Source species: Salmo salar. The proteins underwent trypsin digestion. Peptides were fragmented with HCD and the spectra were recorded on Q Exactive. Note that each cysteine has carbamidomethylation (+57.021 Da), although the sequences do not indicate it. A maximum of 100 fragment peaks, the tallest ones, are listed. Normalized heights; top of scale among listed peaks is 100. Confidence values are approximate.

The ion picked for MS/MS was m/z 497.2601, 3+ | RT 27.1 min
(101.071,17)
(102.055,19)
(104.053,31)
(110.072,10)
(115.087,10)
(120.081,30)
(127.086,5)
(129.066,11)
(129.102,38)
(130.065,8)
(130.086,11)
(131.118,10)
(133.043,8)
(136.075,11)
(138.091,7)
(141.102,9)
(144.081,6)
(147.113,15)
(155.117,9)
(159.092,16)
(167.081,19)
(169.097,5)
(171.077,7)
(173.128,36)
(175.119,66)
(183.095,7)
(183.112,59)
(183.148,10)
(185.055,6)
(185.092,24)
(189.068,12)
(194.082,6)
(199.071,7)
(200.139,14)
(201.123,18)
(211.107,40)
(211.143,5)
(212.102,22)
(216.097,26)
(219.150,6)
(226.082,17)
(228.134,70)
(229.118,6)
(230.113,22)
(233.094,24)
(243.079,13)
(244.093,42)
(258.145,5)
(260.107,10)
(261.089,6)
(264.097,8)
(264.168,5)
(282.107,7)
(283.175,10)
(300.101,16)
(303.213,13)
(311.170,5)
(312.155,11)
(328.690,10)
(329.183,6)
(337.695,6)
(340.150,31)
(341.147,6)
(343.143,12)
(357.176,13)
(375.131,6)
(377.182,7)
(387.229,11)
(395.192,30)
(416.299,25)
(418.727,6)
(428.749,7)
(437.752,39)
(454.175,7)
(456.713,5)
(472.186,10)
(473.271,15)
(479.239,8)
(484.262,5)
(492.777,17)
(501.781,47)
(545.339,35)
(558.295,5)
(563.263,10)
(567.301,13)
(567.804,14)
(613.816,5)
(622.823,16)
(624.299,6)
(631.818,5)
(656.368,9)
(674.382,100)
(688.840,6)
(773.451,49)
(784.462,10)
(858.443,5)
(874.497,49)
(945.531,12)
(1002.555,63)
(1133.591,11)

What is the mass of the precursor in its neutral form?
Take the m/z, subtract 1.00728, multiply what remains by 3, and you get 1488.758 Da.

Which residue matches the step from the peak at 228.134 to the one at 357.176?
With a residue mass of 129.043, glutamate (E) matches the gap of 129.042.

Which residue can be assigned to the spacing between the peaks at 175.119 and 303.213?
The gap is 128.094, which matches lysine (K), residue mass 128.095.

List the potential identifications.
{"LNEMGATVEELKR": "high"}

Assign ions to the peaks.
y1 at 175.119, y2 at 303.213, y3 at 416.299, y4 at 545.339, y5 at 674.382, y5²⁺ at 337.695, y6 at 773.451, y6²⁺ at 387.229, y7 at 874.497, y7²⁺ at 437.752, y8 at 945.531, y8²⁺ at 473.271, y9 at 1002.555, y9²⁺ at 501.781, y10 at 1133.591, y10²⁺ at 567.301, y11²⁺ at 631.818, y12²⁺ at 688.840, b2 at 228.134, b3 at 357.176, y4-H2O²⁺ at 264.168, y5-H2O at 656.368, y5-H2O²⁺ at 328.690, y7-H2O²⁺ at 428.749, y9-H2O²⁺ at 492.777, y10-H2O²⁺ at 558.295, y11-H2O²⁺ at 622.823, b2-NH3 at 211.107, b3-NH3 at 340.150, a2 at 200.139, a3 at 329.183, int GA-CO at 101.071, int GA at 129.066, int TV-CO at 173.128, int TV-H2O at 183.112, int MG at 189.068, int TV at 201.123, int GAT-H2O at 212.102, int NE-CO at 216.097, int NE-H2O at 226.082, int VE at 229.118, int GAT at 230.113, int EM-CO at 233.094, int EM-H2O at 243.079, int NE at 244.093, int MGA at 260.107, int EM at 261.089, int NEM at 375.131, immonium E at 102.055, immonium M at 104.053, y10²⁺ 13C at 567.804

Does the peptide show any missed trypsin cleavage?
1: after K12.